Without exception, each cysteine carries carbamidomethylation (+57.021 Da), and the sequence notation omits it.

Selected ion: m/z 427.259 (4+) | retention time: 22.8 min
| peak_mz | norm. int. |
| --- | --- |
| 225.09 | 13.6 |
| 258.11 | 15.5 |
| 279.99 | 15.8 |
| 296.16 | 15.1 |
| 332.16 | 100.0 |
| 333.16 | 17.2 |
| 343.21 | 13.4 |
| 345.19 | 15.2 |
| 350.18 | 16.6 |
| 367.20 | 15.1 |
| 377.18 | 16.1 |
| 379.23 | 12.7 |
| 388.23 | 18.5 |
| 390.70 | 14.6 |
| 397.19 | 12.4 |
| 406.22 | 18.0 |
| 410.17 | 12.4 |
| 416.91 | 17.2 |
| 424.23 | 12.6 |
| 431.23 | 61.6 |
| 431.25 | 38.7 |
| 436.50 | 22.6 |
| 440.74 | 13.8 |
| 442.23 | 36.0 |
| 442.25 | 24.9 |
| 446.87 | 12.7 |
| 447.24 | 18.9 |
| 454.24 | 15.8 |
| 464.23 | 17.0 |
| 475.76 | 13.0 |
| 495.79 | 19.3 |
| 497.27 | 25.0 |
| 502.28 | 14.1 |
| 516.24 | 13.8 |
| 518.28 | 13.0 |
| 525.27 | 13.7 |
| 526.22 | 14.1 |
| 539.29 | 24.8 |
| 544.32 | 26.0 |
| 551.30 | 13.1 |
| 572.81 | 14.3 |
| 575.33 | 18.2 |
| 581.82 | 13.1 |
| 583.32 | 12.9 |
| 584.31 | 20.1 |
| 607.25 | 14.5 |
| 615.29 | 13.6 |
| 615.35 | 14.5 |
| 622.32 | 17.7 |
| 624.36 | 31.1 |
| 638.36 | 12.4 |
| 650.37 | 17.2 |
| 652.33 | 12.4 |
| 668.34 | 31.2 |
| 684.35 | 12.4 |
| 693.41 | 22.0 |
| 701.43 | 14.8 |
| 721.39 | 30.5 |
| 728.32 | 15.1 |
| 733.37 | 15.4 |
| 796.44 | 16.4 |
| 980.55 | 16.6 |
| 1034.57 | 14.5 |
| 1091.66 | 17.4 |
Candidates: {"ALKEPEKPVVAIVGGAK": "99%"}
Modified residues: none; Molecular formula: C78H136N20O22; Bonds covered: 8 of 16; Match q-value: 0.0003; Measured neutral mass: 1705.007 Da; Order not fixed by the main ion series: A1-E4, P8-V10, G14-K17
Peaks accounted for: 332.16 = y4, 431.23 = y5, 442.23 = b4, 668.34 = b6, 624.36 = y13-H2O++ or y13-NH3++, 544.32 = y6, 497.27 = b9++ or b15+++, 539.29 = b5, 584.31 = y12++, 1091.66 = b10, 650.37 = b6-H2O, 796.44 = b7, 258.11 = y3-NH3, 296.16 = b3-NH3, 615.35 = y7, 581.82 = b11++, 424.23 = b4-H2O, 638.36 = b12++

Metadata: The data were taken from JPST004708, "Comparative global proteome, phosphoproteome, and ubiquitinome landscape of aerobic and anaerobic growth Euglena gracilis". This sample is of Euglena gracilis origin. Recorded for this sample: strain: NIES-48; material: cells; treatment: anaerobic (sealed, dark, no shaking, 2 days); medium: nitrogen-free modified Cramer-Myers medium pH 3.5; extract: K-epsilon-GG ubiquitin remnant peptide enrichment; method: timsTOF HT, 60 min gradient, DDA. The proteins were cleaved with trypsin. Fragments were measured at unit resolution, so match them within 0.5 m/z.